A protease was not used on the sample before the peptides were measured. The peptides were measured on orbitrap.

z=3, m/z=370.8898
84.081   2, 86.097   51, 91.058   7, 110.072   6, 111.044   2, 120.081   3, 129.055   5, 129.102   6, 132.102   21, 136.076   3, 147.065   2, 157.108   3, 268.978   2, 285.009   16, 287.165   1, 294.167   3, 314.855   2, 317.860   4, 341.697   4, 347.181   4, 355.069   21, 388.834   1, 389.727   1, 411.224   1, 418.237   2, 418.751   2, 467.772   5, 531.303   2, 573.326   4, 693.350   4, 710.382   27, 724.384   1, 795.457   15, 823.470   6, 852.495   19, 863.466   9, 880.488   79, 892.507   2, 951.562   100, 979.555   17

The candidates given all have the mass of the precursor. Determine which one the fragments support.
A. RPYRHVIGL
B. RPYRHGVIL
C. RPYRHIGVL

Answer: C

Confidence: 99%
Peak assignments: 86.097 -> imm L/I | 110.072 -> imm H | 132.102 -> y1 | 136.076 -> imm Y | 287.165 -> b4++ | 294.167 -> internal-RH | 347.181 -> b5-NH3++ | 573.326 -> b4 | 693.350 -> b5-NH3 | 710.382 -> b5 | 724.384 -> internal-PYRHIG | 823.470 -> b6 | 852.495 -> a7 | 863.466 -> b7-NH3 | 880.488 -> b7 | 951.562 -> a8 | 979.555 -> b8